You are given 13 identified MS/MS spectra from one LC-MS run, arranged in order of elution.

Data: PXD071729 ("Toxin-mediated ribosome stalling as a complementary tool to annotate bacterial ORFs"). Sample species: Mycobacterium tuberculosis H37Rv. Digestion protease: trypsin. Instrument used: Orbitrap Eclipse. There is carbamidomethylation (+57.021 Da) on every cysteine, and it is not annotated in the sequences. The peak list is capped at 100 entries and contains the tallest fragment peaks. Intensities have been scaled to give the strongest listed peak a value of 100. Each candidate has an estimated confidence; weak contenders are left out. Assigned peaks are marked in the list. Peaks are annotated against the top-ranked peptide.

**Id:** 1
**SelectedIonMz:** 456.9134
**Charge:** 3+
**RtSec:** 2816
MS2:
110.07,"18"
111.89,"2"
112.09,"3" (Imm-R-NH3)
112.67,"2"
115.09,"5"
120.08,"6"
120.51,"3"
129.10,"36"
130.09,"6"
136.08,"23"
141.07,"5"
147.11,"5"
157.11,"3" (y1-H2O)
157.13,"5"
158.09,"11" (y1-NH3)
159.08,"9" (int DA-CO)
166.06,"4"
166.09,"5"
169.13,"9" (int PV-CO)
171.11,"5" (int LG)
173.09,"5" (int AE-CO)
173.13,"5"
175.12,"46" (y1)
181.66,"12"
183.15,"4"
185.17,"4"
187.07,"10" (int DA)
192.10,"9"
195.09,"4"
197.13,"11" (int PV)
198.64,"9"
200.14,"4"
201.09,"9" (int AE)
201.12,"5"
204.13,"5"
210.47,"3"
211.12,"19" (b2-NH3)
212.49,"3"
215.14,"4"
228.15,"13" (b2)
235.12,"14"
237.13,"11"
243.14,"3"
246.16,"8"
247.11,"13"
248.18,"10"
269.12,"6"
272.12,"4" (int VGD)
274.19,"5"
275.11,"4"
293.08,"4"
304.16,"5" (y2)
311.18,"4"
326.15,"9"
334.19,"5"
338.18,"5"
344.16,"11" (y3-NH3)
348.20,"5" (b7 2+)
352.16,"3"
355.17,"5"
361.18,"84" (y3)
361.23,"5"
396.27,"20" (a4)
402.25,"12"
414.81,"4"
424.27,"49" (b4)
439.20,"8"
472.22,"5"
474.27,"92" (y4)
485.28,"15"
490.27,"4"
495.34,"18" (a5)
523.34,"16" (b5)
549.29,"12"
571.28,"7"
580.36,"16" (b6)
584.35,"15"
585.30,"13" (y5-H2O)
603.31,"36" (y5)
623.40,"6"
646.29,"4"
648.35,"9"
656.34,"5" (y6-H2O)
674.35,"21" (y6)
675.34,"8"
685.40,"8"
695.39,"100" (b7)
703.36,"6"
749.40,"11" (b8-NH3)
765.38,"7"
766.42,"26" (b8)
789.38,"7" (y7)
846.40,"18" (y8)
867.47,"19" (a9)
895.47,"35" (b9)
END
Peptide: ARPVVGDAELGER (almost certain, 99%)

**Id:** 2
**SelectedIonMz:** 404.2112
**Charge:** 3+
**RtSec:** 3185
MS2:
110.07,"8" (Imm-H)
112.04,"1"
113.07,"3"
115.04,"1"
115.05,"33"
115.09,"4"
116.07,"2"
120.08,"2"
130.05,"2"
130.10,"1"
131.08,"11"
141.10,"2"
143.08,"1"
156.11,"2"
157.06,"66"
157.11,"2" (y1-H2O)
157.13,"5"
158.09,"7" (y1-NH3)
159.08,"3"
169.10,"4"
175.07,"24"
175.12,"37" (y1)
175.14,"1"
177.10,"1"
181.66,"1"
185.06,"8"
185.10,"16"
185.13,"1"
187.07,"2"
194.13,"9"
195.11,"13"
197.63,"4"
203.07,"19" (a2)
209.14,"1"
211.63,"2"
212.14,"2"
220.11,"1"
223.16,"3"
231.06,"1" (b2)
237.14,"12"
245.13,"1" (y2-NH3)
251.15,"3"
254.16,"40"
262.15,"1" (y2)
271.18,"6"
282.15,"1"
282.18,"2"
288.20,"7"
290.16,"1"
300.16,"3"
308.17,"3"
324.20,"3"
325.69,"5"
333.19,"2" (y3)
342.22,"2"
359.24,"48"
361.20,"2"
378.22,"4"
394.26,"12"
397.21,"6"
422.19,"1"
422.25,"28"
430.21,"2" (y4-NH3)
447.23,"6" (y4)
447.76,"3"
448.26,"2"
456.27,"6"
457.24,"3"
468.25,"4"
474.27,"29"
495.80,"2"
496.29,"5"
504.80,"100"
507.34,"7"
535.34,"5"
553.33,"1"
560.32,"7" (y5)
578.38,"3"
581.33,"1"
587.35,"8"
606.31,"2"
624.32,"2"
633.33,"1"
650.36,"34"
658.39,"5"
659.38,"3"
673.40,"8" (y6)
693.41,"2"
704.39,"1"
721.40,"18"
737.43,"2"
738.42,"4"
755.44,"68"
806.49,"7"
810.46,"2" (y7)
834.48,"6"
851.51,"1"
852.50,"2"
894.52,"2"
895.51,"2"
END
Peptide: DDAVHLINASR (highly likely, 90%)
Further peaks fit a co-eluting peptide: SDPRPALDAIR/3 at m/z 404.22, with y2 = 288.20; y3 = 359.24; y4 = 474.27; y5 = 587.35; y6 = 658.39; y7 = 755.44

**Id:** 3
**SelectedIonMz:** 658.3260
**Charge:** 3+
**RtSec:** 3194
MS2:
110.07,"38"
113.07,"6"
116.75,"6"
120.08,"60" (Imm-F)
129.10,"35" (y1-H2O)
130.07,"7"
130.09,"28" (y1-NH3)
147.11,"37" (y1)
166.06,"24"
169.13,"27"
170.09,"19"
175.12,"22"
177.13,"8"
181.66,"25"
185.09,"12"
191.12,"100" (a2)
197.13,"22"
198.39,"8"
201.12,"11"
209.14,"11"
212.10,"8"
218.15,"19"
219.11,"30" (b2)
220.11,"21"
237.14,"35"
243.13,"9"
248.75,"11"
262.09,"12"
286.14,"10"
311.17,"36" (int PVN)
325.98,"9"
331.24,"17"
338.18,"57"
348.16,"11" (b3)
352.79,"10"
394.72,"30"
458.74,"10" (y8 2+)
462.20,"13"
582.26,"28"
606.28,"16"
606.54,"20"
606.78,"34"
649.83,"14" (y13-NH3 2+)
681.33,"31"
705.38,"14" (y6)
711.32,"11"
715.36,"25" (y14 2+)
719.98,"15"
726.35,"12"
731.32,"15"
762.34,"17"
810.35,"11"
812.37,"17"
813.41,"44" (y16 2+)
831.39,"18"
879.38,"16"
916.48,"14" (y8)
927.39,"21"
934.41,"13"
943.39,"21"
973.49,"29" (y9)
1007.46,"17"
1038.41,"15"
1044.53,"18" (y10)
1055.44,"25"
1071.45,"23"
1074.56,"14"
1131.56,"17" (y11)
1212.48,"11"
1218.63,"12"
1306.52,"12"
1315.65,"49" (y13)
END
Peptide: AFEPVNPSSAGPNSDEKVK (almost certain, 99%)

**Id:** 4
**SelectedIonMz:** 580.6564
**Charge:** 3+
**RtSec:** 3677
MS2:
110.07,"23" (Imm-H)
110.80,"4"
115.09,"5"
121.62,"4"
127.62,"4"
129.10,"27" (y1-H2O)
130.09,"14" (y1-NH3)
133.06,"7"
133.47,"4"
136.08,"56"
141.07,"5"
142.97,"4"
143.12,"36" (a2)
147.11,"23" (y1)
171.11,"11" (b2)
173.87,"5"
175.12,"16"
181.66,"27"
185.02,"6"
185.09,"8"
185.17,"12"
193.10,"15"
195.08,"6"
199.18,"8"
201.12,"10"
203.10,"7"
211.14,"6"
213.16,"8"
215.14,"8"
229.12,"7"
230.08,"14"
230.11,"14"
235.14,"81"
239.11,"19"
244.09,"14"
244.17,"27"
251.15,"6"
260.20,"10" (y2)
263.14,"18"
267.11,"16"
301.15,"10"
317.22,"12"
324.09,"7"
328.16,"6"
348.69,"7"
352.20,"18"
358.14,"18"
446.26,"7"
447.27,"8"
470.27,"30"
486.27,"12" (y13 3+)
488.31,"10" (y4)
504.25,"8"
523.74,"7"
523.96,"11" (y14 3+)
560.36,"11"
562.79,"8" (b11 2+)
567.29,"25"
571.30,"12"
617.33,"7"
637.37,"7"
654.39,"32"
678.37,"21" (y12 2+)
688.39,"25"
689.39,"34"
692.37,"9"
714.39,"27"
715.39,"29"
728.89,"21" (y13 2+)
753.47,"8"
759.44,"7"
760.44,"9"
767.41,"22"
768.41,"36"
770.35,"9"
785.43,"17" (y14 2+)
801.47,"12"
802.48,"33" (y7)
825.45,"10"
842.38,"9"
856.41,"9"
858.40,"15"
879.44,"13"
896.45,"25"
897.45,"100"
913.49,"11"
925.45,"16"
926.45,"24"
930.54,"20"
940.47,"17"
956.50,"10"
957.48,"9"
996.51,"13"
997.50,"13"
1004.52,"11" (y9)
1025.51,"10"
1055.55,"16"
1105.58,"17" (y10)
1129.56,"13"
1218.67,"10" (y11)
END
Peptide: AVITHLTSDEGKVELK (almost certain, 99%)

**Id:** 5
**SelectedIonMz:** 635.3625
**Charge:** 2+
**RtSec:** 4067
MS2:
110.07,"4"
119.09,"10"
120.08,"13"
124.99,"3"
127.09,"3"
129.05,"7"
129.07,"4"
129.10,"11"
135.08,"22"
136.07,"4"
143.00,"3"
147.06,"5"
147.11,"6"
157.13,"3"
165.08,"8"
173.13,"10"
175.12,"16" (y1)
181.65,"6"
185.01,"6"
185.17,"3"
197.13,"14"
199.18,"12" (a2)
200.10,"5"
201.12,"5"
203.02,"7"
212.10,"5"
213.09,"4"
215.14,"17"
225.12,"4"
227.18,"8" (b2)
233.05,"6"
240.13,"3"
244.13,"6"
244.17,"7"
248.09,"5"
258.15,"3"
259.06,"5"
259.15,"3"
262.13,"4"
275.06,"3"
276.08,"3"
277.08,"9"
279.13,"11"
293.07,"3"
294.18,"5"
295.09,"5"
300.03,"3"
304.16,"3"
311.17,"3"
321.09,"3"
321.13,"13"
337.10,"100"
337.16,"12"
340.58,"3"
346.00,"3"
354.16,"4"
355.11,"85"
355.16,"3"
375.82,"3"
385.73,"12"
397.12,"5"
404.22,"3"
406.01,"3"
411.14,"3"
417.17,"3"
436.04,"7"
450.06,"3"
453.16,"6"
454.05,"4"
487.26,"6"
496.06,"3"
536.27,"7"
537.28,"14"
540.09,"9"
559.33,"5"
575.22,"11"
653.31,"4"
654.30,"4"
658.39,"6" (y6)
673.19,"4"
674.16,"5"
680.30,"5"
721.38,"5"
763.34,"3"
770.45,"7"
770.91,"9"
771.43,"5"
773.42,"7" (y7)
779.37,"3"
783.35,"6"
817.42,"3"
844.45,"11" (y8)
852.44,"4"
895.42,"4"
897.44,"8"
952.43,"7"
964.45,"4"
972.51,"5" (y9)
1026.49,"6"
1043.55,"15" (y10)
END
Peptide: LLAQADVVVADR (highly likely, 90%)

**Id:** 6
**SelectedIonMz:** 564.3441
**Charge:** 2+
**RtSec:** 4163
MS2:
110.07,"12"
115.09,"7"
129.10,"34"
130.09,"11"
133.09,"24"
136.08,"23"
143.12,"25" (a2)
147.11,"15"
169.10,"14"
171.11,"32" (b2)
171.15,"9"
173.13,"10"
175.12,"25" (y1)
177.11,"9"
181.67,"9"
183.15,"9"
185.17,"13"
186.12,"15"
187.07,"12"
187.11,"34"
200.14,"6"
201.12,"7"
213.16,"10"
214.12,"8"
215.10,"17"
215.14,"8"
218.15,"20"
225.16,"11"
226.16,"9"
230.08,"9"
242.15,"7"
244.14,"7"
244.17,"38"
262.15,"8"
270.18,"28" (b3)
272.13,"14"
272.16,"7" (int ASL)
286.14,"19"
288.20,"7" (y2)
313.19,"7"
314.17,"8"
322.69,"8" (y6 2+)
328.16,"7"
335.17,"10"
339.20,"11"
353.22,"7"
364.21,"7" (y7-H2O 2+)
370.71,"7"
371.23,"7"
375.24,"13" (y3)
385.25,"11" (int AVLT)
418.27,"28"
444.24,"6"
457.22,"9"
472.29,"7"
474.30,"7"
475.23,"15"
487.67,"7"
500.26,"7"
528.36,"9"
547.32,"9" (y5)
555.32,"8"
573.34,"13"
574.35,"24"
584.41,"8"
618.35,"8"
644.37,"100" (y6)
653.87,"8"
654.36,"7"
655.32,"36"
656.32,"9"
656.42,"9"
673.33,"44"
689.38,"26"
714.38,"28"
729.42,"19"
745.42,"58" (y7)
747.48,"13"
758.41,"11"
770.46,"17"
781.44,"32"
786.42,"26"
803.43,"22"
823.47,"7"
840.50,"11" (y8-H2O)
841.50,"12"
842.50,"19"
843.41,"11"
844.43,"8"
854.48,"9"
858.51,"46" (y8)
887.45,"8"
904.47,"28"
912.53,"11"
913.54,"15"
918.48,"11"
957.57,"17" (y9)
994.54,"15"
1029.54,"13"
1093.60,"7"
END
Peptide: VAVLTPTASLR (almost certain, 99%)
Further peaks fit a co-eluting peptide: VDGLAAAVNVHATPTVR/3 at m/z 564.31, with b2 = 215.10; b3 = 272.13; y4 = 472.29; y5 = 573.34; y7 = 781.44; y9 = 994.54

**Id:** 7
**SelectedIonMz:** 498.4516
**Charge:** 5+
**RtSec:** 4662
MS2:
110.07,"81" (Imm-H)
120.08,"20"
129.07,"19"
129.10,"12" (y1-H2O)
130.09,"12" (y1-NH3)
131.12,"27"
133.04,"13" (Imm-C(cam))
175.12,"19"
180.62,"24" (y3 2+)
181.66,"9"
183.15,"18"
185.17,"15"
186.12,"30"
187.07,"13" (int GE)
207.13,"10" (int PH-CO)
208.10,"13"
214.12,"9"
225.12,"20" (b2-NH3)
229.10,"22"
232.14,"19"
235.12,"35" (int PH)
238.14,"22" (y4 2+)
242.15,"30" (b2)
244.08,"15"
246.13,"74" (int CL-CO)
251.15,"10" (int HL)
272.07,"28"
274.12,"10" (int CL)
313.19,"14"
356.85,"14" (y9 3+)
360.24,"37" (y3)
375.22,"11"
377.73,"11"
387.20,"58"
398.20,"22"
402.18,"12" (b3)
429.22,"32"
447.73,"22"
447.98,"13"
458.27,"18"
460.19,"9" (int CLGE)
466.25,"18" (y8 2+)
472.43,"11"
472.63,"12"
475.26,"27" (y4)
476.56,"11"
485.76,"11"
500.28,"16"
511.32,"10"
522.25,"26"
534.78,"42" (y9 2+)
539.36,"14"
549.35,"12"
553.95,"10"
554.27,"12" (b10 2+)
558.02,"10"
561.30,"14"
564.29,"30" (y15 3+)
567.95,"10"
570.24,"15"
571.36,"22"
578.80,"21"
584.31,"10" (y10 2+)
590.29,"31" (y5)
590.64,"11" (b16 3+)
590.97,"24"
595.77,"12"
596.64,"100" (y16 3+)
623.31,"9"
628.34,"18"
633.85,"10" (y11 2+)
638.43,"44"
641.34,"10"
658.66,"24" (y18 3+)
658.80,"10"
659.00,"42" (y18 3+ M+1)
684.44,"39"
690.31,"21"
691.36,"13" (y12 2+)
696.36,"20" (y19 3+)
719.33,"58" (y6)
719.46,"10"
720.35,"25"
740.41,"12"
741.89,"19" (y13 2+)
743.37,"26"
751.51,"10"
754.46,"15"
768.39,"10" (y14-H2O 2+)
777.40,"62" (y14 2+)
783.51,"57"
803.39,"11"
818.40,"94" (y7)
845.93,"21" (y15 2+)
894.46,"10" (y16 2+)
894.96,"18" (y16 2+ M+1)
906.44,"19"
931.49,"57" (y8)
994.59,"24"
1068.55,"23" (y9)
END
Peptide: IQCLGEPHATDVVHLVEDDGRK (almost certain, 99%)

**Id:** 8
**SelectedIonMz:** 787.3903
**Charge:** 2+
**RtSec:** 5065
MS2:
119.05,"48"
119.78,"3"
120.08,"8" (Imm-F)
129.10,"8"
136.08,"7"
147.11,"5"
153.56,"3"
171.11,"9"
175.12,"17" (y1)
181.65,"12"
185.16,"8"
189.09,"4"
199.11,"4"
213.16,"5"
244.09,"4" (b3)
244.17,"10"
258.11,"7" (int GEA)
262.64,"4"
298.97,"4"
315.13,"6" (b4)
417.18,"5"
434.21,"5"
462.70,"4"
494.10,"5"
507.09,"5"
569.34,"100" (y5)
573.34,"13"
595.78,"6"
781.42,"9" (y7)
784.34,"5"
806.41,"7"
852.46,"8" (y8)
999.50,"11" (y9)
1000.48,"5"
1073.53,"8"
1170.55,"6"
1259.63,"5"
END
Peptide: GGEAFLM(ox)APDPPLSR (almost certain, 99%)

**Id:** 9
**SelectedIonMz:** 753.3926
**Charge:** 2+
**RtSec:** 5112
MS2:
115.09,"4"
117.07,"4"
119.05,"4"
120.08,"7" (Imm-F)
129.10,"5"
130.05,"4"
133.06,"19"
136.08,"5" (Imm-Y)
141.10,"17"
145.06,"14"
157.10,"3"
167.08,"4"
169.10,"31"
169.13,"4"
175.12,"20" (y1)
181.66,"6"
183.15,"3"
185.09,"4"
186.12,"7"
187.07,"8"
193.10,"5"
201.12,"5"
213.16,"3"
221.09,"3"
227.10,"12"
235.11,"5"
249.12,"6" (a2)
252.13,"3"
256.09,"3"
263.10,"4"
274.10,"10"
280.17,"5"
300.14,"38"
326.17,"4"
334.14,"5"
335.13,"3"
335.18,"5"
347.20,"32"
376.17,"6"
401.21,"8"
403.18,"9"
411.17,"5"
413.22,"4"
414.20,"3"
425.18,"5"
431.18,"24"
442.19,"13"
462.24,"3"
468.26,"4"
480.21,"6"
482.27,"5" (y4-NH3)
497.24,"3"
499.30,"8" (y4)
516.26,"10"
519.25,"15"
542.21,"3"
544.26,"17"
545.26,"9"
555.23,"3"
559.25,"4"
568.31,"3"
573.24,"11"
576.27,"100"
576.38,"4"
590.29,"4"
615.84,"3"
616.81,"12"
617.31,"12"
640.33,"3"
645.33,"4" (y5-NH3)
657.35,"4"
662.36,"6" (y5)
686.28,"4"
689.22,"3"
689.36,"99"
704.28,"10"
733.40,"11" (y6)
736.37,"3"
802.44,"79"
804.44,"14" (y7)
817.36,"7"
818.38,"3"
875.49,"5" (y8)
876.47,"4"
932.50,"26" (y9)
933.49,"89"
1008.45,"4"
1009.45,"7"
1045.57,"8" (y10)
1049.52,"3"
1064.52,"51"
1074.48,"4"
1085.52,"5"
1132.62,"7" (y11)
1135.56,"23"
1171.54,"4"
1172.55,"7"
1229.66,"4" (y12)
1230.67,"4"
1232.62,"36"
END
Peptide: EFPSLGAAAYPVQR (highly likely, 90%)
Further peaks fit a co-eluting peptide: SGEPAMMLIGGDATR/2 at m/z 753.36, with b2 = 145.06; b3 = 274.10; y3 = 347.20; b5 = 442.19; y5 = 519.25; b6 = 573.24; y6 = 576.27; y7 = 689.36; b7 = 704.28; y8 = 802.44; b8 = 817.36; y9 = 933.49; y10 = 1064.52; y11 = 1135.56; y12 = 1232.62

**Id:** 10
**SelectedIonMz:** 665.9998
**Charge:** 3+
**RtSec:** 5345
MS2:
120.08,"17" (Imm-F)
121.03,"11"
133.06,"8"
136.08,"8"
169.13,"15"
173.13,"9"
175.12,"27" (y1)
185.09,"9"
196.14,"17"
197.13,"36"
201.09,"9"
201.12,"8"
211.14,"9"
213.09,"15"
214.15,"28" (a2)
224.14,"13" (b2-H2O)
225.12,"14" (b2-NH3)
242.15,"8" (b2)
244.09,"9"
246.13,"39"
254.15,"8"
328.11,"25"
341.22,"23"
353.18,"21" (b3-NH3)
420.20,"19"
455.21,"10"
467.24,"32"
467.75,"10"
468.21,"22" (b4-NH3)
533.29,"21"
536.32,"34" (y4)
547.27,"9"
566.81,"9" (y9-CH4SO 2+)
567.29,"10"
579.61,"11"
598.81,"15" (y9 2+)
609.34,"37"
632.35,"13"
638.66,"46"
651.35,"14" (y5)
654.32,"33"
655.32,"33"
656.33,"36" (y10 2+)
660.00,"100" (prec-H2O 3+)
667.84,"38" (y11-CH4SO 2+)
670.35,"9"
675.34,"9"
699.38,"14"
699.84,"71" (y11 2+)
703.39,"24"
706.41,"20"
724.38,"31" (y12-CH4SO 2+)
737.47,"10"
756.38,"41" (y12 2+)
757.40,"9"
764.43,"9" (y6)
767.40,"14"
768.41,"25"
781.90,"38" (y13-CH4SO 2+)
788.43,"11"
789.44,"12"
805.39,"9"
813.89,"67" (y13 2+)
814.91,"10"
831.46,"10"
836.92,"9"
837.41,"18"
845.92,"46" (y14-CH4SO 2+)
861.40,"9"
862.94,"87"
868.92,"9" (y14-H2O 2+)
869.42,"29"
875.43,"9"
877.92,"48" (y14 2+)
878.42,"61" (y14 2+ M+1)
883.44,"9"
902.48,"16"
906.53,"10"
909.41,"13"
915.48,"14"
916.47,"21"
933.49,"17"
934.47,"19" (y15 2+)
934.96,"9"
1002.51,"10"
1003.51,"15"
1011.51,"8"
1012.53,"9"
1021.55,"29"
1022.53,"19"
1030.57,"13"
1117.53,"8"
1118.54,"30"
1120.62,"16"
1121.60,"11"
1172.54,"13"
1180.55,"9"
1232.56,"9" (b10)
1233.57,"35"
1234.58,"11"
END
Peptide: QLQDLSDREM(ox)LDLFTR (almost certain, 99%)
Further peaks fit a co-eluting peptide: IPVDSIYSPVLK/2 at m/z 665.89, with b2 = 211.14; y6 = 706.41; y8 = 906.53; y9 = 1021.55; y10 = 1120.62

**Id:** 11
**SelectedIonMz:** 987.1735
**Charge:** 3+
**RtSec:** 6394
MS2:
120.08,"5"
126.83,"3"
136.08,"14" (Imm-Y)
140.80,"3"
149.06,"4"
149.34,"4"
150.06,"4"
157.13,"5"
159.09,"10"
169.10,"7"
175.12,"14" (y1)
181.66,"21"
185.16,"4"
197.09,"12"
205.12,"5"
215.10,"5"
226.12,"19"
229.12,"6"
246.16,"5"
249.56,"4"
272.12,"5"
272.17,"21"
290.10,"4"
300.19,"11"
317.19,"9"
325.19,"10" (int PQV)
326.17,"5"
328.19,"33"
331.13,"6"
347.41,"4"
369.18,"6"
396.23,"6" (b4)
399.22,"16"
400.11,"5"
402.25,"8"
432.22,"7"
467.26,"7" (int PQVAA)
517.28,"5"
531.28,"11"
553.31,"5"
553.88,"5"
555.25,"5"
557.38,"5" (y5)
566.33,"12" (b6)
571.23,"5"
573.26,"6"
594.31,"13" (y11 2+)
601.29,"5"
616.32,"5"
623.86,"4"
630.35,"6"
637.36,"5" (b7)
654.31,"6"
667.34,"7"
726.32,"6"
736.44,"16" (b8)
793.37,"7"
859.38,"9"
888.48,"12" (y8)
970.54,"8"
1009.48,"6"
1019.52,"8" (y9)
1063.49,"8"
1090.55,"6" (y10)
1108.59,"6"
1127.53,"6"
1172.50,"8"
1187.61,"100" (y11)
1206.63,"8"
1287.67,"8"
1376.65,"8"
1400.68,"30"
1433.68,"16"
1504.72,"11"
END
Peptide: GIPQVAAVLGSCTAGGAYVPAMSDEAVIVR (highly likely, 90%)

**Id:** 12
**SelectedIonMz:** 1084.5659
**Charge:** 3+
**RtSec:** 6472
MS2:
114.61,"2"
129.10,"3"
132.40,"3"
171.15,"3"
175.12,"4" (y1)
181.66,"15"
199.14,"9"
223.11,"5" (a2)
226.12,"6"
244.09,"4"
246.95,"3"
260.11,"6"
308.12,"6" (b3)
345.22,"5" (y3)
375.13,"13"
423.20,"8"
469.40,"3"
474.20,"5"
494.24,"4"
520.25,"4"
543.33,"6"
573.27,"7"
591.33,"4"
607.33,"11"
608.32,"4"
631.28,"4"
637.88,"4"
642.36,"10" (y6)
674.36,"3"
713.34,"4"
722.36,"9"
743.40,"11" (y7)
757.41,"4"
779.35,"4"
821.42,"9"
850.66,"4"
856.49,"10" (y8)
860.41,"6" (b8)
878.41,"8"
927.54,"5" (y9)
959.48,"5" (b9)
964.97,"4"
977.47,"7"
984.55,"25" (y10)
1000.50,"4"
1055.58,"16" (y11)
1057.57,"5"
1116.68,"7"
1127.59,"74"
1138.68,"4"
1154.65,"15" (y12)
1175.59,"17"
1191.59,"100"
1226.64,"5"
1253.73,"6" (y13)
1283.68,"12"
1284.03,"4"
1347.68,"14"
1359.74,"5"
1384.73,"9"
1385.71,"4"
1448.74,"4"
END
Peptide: SYGVQPDLVIGHSM(ox)GEVAAAVVAGALTPAEGLR (highly likely, 90%)

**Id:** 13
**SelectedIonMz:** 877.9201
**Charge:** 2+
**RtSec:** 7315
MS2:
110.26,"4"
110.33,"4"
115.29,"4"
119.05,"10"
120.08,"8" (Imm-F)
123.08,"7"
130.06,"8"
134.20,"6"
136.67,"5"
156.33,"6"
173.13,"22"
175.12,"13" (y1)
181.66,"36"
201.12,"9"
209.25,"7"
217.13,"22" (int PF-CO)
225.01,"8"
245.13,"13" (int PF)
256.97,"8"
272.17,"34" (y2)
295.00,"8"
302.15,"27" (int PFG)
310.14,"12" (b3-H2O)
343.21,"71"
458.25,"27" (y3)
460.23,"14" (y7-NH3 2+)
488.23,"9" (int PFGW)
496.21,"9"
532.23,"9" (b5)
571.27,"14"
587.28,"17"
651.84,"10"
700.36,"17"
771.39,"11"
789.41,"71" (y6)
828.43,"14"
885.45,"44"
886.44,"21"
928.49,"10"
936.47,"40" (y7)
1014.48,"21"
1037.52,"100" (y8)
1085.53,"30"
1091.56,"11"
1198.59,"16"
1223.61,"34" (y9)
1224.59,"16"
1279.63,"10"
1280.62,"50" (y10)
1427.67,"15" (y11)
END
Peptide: (ac)-STPFGWTFPYAWPR (almost certain, 99%)
Further peaks fit a co-eluting peptide: SLAETAELLYGTALLAEGGALEDPAR/3 at m/z 877.79, with b2 = 201.12; y3 = 343.21; y5 = 587.28; y6 = 700.36; y7 = 771.39; y9 = 885.45; b9 = 928.49; y10 = 1014.48; y11 = 1085.53; b10 = 1091.56